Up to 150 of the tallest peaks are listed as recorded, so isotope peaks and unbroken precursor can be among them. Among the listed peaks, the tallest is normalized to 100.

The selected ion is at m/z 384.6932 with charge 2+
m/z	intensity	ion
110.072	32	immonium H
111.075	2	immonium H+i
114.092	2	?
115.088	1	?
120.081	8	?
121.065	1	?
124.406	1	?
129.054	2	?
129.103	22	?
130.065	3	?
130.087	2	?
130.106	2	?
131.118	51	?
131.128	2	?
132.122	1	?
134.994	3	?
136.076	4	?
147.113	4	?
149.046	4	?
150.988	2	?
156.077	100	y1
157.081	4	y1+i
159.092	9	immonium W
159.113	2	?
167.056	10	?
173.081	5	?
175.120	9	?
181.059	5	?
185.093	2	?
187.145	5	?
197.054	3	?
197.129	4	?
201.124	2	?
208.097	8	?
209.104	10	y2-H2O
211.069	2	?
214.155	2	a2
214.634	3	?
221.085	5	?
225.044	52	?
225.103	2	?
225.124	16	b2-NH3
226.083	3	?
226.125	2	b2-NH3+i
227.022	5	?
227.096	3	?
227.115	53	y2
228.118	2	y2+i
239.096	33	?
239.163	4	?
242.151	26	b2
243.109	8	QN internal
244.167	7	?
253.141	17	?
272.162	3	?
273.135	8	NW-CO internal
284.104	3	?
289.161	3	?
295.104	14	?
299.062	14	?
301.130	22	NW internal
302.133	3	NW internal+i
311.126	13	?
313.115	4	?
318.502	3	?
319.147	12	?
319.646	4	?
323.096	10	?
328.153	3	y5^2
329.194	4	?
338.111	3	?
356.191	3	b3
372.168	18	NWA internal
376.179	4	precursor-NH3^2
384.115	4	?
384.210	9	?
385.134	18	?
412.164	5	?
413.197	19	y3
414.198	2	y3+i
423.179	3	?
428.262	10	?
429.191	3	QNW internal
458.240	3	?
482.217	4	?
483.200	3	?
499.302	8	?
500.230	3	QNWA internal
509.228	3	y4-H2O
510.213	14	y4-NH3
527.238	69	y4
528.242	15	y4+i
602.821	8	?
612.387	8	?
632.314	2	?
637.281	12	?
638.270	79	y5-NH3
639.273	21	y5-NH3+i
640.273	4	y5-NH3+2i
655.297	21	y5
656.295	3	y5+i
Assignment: LQNWAH [98%]
Modified residues: none
Molecular formula: C35H49N11O9
Theoretical neutral mass: 767.3715 Da
Error: +0.5 ppm
Matched intensity: 54%
Organism: Homo sapiens
Measured neutral mass: 767.372 Da

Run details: The biological material was derived from Homo sapiens. Note that fragmentation was by HCD.